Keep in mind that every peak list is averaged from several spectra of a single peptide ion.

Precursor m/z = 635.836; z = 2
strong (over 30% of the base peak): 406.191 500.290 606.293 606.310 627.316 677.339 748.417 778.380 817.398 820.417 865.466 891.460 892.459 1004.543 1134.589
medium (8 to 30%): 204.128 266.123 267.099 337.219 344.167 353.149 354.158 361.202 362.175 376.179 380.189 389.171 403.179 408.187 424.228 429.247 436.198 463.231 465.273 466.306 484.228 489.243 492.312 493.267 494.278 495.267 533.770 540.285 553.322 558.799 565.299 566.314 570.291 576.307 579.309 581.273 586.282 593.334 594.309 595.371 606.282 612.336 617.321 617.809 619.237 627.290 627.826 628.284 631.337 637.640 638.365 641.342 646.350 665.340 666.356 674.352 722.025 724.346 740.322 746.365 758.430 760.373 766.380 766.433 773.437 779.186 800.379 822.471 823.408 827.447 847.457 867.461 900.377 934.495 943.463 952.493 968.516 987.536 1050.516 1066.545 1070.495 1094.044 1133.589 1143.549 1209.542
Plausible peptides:
  HQ(deam)LITATVSDGK, 0.99
Mods: deamidation on Q2
Molecular formula: C54H91N15O20
Matched intensity: 43%
Ion assignments:
* 204.13 = y2
* 406.19 = y4
* 606.31 = y6
* 677.34 = y7
* 778.38 = y8
* 891.46 = y9
* 1004.54 = y10
* 1133.59 = y11
* 267.10 = b2
* 380.19 = b3
* 493.27 = b4
* 594.31 = b5
* 665.34 = b6
* 766.38 = b7
* 865.47 = b8
* 952.49 = b9
* 389.17 = y4-NH3
* 760.37 = y8-H2O
* 987.54 = y10-NH3
* 494.28 = y10-NH3++
* 558.80 = y11-NH3++
* 362.18 = b3-H2O
* 576.31 = b5-H2O
* 847.46 = b8-H2O
* 424.23 = b8-H2O++
* 934.50 = b9-H2O
* 1050.52 = b10-NH3
* 465.27 = a4
* 566.31 = a5
* 627.32 = precursor-NH3++
* 403.18 = int(TVSD)
* 627.83 = precursor-NH3++ isotope
* 1134.59 = y11 isotope

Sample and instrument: Species of origin: Zea mays. Peptide fragmentation: CID.